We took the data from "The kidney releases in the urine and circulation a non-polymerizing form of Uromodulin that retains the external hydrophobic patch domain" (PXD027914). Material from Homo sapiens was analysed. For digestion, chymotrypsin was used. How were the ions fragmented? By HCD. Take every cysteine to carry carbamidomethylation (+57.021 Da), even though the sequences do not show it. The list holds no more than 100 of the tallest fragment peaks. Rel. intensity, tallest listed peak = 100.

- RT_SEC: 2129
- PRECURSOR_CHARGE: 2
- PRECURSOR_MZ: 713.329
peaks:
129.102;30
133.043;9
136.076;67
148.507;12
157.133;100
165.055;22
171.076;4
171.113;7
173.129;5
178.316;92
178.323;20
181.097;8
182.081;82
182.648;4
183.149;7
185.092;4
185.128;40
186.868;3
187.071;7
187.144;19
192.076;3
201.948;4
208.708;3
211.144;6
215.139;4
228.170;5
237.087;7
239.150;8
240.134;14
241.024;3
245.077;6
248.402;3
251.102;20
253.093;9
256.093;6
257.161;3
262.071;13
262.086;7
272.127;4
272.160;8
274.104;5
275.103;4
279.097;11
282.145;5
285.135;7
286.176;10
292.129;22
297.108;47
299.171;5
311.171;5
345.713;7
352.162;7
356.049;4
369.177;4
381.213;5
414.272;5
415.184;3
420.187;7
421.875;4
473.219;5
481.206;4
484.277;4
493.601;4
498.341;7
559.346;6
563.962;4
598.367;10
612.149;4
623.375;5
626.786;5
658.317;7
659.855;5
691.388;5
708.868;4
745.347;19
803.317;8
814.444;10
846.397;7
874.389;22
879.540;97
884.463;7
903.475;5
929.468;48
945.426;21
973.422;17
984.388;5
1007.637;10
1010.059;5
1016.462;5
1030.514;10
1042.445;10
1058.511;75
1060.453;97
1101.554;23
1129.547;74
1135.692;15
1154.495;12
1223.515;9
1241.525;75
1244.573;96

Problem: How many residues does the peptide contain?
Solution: The peptide has 13 residues.

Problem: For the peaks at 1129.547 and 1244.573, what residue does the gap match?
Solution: That is a gap of 115.026, so it matches aspartate (D) (residue mass 115.027).

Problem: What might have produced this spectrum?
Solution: AISGLRSEDEADY
Estimated confidence: firm, 99%

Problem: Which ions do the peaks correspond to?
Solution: 157.133 [a2], 1244.573 [b12], 182.081 [y1], 1241.525 [y11], 1058.511 [b10], 1129.547 [b11], 136.076 [imm Y], 929.468 [b9], 297.108 [y2], 185.128 [b2], 1101.554 [a11], 1154.495 [y10], 279.097 [y2-H2O], 814.444 [b8], 598.367 [b6], 1030.514 [a10], 1223.515 [y11-H2O], 272.160 [b3], 171.113 [GL internal], 187.071 [AD internal], 245.077 [ED internal], 984.388 [y8], 311.171 [b4-H2O]

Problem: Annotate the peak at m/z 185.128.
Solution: At m/z 185.128: b2, corresponding to the first 2 residues (AI), charge 1+.

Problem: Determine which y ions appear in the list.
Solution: y1, y2, y8, y10 and y11.

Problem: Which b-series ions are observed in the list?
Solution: b2, b3, b6, b8, b9, b10, b11 and b12.